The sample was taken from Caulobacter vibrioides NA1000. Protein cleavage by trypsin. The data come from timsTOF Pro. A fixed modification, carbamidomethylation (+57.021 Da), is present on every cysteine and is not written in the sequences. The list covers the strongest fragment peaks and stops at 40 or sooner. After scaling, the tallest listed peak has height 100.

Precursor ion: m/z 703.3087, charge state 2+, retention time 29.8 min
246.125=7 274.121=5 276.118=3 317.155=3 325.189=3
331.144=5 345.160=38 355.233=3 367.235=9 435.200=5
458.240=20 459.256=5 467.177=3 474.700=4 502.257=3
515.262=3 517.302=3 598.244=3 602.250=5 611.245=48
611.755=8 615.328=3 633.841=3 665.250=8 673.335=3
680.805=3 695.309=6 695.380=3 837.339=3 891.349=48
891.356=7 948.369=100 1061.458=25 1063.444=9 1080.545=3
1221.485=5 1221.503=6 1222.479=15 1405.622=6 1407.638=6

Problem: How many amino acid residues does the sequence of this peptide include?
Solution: Peptide length = 12 residues.

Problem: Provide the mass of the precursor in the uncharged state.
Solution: From (m/z − 1.00728) × 2 we get 1404.603 Da.

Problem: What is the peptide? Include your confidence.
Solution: AICIGPEDDMER
Confidence in the match: 99%

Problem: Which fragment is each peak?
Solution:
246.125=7 [internal-IC-28] 274.121=5 [internal-IC] 276.118=3 [?] 317.155=3 [?] 325.189=3 [?]
331.144=5 [internal-CIG] 345.160=38 [b3] 355.233=3 [?] 367.235=9 [?] 435.200=5 [y3]
458.240=20 [b4] 459.256=5 [?] 467.177=3 [?] 474.700=4 [?] 502.257=3 [?]
515.262=3 [b5] 517.302=3 [?] 598.244=3 [?] 602.250=5 [?] 611.245=48 [y10(2+)]
611.755=8 [?] 615.328=3 [?] 633.841=3 [?] 665.250=8 [y5] 673.335=3 [?]
680.805=3 [?] 695.309=6 [?] 695.380=3 [?] 837.339=3 [?] 891.349=48 [y7]
891.356=7 [?] 948.369=100 [y8] 1061.458=25 [y9] 1063.444=9 [?] 1080.545=3 [?]
1221.485=5 [y10] 1221.503=6 [?] 1222.479=15 [?] 1405.622=6 [?] 1407.638=6 [?]